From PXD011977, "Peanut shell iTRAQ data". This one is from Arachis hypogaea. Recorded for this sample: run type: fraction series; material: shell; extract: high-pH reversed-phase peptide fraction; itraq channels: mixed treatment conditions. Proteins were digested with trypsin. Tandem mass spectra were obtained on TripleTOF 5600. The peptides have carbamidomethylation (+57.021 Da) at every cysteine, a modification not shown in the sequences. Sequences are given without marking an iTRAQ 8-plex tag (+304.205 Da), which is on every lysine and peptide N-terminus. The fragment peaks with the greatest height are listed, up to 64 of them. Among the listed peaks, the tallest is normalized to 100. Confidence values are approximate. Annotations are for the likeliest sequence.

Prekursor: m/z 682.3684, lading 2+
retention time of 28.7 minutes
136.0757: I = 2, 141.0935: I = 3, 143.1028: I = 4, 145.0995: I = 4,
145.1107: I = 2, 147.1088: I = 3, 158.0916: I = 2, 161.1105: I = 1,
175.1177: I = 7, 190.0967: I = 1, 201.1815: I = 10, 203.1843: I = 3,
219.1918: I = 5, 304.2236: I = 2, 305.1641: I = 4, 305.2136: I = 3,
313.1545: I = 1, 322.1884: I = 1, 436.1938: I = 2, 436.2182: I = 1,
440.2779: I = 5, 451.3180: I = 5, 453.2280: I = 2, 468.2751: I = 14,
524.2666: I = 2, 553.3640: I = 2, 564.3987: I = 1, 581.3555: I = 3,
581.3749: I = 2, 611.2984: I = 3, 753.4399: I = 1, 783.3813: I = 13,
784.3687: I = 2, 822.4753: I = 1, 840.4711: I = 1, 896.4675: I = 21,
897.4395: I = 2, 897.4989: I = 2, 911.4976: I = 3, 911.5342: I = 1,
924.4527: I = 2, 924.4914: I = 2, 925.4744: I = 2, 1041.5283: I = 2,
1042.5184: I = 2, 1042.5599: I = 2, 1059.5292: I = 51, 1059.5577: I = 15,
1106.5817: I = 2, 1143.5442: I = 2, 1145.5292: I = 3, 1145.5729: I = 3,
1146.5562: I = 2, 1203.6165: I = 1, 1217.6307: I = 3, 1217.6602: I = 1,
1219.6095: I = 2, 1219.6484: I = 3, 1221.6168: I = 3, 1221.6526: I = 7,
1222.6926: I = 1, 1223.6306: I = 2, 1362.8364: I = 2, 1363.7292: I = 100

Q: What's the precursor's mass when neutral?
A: 1362.722 Da, where the mass equals 2 times (m/z − 1.00728).

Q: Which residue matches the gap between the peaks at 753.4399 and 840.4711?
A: The residue matching the gap of 87.0312 is serine (S), residue mass 87.0320.

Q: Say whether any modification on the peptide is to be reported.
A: No modification to report.

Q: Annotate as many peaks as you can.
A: 175.1177 (y1 +R), 322.1884 (y2 +F), 453.2280 (y3 +M), 524.2666 (y4 +A), 611.2984 (y5 +S), 783.3813 (y7 +TA), 896.4675 (y8 +L), 468.2751 (b1 +Y), 581.3555 (b2 +L), 753.4399 (b4 +TA), 840.4711 (b5 +S), 911.4976 (b6 +A), 1042.5599 (b7 +M), 158.0916 (y1-NH3), 305.1641 (y2-NH3), 436.1938 (y3-NH3), 822.4753 (b5-H2O), 440.2779 (a1), 553.3640 (a2), 1363.7292 (parent), 136.0757 (imm. Y), 305.2136 (tag ion)

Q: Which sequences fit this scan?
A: YLTASAMFR, confident, 99%

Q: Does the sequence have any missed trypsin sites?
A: Count: 0.

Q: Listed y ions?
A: y1, y2, y3, y4, y5, y7 and y8.